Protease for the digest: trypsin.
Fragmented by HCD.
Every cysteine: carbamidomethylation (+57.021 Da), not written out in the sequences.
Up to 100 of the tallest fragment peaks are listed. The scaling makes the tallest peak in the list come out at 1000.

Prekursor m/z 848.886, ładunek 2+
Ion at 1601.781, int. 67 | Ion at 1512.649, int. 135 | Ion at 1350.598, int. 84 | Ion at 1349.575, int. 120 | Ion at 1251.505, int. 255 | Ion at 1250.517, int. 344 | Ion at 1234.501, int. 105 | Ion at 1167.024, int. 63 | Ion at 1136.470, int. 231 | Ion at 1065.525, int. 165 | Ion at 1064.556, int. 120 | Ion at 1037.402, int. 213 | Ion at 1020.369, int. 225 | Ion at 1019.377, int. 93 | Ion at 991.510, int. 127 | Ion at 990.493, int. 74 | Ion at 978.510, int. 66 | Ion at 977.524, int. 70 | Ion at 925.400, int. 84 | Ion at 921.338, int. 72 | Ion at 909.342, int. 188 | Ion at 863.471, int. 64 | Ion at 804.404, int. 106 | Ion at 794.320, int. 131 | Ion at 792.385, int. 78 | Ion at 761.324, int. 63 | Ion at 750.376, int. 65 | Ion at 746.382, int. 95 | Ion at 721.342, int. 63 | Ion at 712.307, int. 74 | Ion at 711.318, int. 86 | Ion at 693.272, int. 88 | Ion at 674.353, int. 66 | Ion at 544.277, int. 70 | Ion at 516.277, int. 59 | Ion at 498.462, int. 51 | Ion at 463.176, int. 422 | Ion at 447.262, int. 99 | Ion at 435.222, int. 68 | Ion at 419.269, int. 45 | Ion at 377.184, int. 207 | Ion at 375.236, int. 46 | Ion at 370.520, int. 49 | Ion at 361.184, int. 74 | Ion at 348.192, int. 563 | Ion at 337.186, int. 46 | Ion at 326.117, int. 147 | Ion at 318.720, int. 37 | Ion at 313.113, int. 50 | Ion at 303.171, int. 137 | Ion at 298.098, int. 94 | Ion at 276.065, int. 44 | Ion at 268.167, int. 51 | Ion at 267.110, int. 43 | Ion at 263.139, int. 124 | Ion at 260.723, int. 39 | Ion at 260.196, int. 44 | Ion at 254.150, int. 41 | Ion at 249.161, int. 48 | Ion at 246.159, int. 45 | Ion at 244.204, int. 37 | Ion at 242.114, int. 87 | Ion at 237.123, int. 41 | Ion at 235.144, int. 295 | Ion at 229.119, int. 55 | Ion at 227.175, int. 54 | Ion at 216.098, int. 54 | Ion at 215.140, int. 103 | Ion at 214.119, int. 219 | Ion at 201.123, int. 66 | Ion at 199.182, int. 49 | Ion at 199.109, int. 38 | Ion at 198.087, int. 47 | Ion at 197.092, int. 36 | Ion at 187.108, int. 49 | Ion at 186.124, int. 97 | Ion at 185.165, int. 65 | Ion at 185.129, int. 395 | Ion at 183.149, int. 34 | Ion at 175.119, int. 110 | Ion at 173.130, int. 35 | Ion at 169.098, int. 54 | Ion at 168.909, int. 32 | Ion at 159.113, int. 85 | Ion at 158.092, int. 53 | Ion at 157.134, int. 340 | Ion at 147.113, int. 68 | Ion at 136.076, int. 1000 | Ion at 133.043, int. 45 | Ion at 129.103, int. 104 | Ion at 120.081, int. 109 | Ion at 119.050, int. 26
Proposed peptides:
1. AIYVNVQDTTEHCF (confidence 0.99)
Theoretical neutral mass: 1695.7563 Da
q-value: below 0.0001
Order not fixed by the main ion series: A1-I2, T10-E11, C13-F14
Peak identities: {"120.08": "imm. F", "133.04": "imm. C(cam)", "136.08": "imm. Y", "157.13": "a2", "185.13": "b2", "186.12": "int(VN-28)", "214.12": "int(VN)", "235.14": "int(YV-28)", "263.14": "int(YV)", "267.11": "int(EH)", "298.10": "int(HC)", "326.12": "y2", "348.19": "b3", "377.18": "int(YVN)", "419.27": "a4", "447.26": "b4", "463.18": "y3", "544.28": "b5-17", "693.27": "y5", "794.32": "y6", "909.34": "y7", "1020.37": "y8-17", "1037.40": "y8", "1136.47": "y9", "1250.52": "y10", "1349.58": "y11", "1512.65": "y12"}